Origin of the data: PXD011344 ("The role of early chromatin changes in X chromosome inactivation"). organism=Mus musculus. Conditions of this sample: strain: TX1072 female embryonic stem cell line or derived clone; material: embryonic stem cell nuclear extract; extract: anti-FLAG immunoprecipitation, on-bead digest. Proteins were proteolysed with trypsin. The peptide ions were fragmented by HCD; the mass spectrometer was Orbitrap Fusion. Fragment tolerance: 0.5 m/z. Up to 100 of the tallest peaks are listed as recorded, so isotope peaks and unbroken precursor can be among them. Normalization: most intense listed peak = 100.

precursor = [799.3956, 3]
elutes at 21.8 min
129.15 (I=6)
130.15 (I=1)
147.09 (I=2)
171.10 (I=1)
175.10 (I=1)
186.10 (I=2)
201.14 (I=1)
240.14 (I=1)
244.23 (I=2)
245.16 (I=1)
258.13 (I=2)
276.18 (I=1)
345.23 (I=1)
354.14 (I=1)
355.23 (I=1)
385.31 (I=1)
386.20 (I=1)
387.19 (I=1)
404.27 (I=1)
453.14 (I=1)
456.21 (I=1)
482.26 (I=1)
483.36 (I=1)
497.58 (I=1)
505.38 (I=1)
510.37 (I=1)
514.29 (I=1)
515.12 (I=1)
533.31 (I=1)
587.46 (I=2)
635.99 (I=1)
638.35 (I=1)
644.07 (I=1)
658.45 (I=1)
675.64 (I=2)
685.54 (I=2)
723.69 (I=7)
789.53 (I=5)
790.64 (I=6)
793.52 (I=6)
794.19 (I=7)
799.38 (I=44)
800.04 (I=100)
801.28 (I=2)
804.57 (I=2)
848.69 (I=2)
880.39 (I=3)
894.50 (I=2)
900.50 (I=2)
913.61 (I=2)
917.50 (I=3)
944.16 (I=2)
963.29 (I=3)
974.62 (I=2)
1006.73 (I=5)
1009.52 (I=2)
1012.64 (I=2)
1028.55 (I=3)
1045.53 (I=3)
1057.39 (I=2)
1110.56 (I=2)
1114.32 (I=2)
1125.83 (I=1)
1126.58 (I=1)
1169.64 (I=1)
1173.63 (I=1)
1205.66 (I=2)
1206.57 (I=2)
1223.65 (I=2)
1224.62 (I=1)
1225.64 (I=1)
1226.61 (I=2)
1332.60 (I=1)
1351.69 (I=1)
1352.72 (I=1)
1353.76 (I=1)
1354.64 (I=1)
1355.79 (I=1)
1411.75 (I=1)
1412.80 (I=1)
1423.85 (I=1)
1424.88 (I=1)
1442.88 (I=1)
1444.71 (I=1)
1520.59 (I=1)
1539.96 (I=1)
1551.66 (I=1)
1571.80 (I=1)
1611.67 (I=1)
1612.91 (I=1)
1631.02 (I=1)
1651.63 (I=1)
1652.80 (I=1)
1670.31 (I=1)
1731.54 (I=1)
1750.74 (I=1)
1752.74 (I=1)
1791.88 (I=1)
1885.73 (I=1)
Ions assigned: [(147.09, "y1"), (276.18, "y2"), (404.27, "y3"), (533.31, "y4"), (789.53, "y7"), (917.50, "y8"), (1045.53, "y9"), (1173.63, "y10"), (587.46, "y10 2+"), (644.07, "y11 2+"), (944.16, "y16 2+"), (1012.64, "y17 2+"), (675.64, "y17 3+"), (723.69, "y19 3+"), (510.37, "b5"), (638.35, "b6"), (1009.52, "b9"), (505.38, "b9 2+"), (1110.56, "b10"), (1223.65, "b11"), (1351.69, "b12"), (804.57, "b14 2+"), (1125.83, "b20 2+"), (129.15, "y1-H2O"), (900.50, "y8-NH3"), (1028.55, "y9-NH3"), (685.54, "y12-H2O 2+"), (1205.66, "b11-H2O"), (201.14, "a2"), (345.23, "a4"), (482.26, "a5"), (793.52, "prec-H2O 3+"), (1206.57, "b11-H2O 13C"), (1224.62, "b11 13C")]
Proposed peptide: LDGSHQELETLKQQAGQEQEK, 98%
Mods: none
Chemical formula: C99H162N30O39
Theoretical neutral mass: 2395.1615 Da
Precursor mass error: +1.4 ppm
Share of listed intensity explained: 26%
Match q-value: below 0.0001
From protein: Outer kinetochore KNL1 complex subunit ZWINT (Zwint, Q9CQU5)
Residues: 190-210
Residues the ladder does not order: L1-D2, G3-S4, E7-E9, A15-Q17